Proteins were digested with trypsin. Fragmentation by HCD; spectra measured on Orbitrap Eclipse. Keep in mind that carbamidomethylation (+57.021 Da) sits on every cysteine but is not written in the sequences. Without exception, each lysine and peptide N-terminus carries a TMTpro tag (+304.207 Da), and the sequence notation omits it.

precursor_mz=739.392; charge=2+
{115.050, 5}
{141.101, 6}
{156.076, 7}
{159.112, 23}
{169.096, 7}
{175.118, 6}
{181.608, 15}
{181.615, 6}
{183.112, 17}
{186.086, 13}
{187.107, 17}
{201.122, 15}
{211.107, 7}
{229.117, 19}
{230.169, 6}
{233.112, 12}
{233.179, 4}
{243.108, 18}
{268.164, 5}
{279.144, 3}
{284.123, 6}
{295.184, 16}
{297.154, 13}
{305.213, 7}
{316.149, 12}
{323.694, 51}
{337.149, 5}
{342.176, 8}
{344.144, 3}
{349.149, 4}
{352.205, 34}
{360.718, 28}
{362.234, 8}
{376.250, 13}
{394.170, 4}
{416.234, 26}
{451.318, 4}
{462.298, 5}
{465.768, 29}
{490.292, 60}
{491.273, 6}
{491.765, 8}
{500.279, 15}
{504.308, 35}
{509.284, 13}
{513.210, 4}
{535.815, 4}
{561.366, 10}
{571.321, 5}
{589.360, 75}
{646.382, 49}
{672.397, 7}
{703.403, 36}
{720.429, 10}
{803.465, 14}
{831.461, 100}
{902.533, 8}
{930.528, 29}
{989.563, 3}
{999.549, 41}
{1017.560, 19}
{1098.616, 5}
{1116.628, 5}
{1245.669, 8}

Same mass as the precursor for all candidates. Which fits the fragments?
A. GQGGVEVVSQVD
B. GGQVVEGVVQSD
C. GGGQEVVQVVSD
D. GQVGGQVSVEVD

D, that is, GQVGGQVSVEVD. Matched b and y ions by option: 5 for A, 2 for B, 1 for C and 11 for D.

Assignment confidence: 99%
Peak annotations: 115.050 = internal GG; 159.112 = internal VS-CO; 169.096 = internal VS-H2O; 186.086 = internal GQ; 187.107 = internal VS; 201.122 = internal VE-CO; 211.107 = internal VE-H2O; 229.117 = internal VE; 233.112 = y2; 243.108 = internal GGQ; 305.213 = tag ion; 316.149 = internal SVE; 342.176 = internal QVGG; 344.144 = y3-H2O; 362.234 = b1; 462.298 = a2; 490.292 = b2; 561.366 = a3; 589.360 = b3; 646.382 = b4; 703.403 = b5; 803.465 = a6; 831.461 = b6; 902.533 = a7; 930.528 = b7; 989.563 = a8; 999.549 = b8-H2O; 1017.560 = b8; 1098.616 = b9-H2O; 1116.628 = b9; 1245.669 = b10